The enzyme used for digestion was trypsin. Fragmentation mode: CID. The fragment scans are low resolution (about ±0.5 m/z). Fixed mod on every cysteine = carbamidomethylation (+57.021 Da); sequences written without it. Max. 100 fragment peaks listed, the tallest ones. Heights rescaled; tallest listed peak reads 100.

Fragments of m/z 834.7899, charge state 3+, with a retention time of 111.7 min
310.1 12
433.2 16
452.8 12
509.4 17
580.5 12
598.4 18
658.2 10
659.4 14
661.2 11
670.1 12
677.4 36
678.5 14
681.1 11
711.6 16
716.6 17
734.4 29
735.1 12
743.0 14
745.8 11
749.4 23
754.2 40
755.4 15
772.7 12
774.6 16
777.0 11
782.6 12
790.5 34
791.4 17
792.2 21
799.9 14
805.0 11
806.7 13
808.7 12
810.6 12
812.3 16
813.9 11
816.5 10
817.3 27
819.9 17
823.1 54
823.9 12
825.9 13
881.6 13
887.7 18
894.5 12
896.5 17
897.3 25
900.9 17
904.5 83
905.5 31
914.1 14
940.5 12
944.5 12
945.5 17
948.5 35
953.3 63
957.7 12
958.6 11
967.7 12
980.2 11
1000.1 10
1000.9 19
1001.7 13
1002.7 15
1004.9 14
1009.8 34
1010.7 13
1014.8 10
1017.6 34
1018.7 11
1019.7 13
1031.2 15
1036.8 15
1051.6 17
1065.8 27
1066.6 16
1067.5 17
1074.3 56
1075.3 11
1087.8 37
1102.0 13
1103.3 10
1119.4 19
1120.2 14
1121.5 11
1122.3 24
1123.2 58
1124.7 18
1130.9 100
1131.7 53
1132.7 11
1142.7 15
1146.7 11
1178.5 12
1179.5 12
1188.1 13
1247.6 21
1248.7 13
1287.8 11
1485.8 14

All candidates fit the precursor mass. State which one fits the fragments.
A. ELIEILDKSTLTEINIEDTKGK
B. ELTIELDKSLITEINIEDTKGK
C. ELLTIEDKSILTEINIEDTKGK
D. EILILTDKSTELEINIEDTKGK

A, peptide ELIEILDKSTLTEINIEDTKGK. The counts of b and y ions that match are 23 for A, 18 for B, 18 for C and 16 for D.

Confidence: very high
Identified fragments:
| m/z | ion |
|---|---|
| 433.2 | y4 |
| 509.4 | y9^2 |
| 598.4 | b5 |
| 659.4 | y6-18 |
| 670.1 | b12-18^2 |
| 677.4 | y6 |
| 678.5 | y6+i |
| 681.1 | y12^2 |
| 711.6 | b6 |
| 754.2 | y20^3 |
| 790.5 | y7 |
| 791.4 | y7+i |
| 799.9 | b14^2 |
| 896.5 | y16^2 |
| 904.5 | y8 |
| 905.5 | y8+i |
| 953.3 | y17^2 |
| 1009.8 | y18^2 |
| 1017.6 | y9 |
| 1018.7 | y9+i |
| 1074.3 | y19^2 |
| 1124.7 | b10-18 |
| 1130.9 | y20^2 |
| 1142.7 | b10 |
| 1146.7 | y10 |
| 1247.6 | y11 |
| 1248.7 | y11+i |
| 1485.8 | b13 |